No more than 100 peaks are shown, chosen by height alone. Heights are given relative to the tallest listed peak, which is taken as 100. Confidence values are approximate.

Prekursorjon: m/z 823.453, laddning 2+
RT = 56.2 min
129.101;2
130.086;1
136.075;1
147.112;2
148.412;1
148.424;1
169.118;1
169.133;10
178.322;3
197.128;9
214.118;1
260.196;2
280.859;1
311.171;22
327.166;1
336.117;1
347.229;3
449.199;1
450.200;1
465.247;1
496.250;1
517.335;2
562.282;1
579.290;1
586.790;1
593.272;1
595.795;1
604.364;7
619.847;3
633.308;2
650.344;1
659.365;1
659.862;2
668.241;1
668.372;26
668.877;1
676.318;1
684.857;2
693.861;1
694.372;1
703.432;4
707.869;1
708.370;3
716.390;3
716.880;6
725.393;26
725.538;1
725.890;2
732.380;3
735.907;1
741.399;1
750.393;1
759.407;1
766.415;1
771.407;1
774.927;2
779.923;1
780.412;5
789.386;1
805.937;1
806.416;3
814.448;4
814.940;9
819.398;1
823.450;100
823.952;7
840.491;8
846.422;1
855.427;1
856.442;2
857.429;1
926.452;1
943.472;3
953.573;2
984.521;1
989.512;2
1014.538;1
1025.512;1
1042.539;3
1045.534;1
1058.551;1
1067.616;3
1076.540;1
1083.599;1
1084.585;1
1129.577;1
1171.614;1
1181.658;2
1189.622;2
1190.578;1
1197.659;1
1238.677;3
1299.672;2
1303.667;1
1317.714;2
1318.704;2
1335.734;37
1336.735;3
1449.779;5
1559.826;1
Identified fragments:
129.101 y1-H2O
130.086 y1-NH3
147.112 y1
169.133 a2
197.128 b2
214.118 internal VN
260.196 y2
311.171 b3
347.229 y3
465.247 b5
496.250 internal PGNNL
517.335 y5
579.290 b6
604.364 y6
619.847 y12++
633.308 internal PGNNLH
650.344 b13++
659.365 y13-H2O++
659.862 y13-NH3++
668.372 y13++
668.877 y13++ isotope
684.857 b14-H2O++
693.861 b14++
703.432 y7
716.390 y14-H2O++
716.880 y14-NH3++
725.393 y14++
725.890 y14++ isotope
741.399 b15-H2O++
750.393 b15++
766.415 y15-NH3++
774.927 y15++
789.386 b8-NH3
806.416 b8
814.448 precursor-H2O++
814.940 precursor-NH3++
823.450 precursor++
823.952 precursor++ isotope
840.491 y8
926.452 b9-NH3
943.472 b9
953.573 y9
1025.512 b10-NH3
1042.539 b10
1067.616 y10
1129.577 b11
1181.658 y11
1238.677 y12
1299.672 b13
1317.714 y13-H2O
1335.734 y13
1336.735 y13 isotope
1449.779 y14
Candidates, best first:
1. PVNPGNNLHVSGLSLK (99%)
Chemical formula: C72H120N22O22 | Share of listed intensity explained: 86% | Bonds covered: 14 of 15 | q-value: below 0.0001 | Precursor neutral mass: 1644.891 Da | Cleavage: one end was not made by the enzyme | Residues the ladder does not order: G12-L13

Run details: The study covers Yarrowia lipolytica and Rhodotorula toruloides. Conditions of this sample: strain: IFO0880; material: cells; method: label-free data-dependent acquisition, Orbitrap Fusion Lumos. The protease here was trypsin. Fragmentation type: HCD.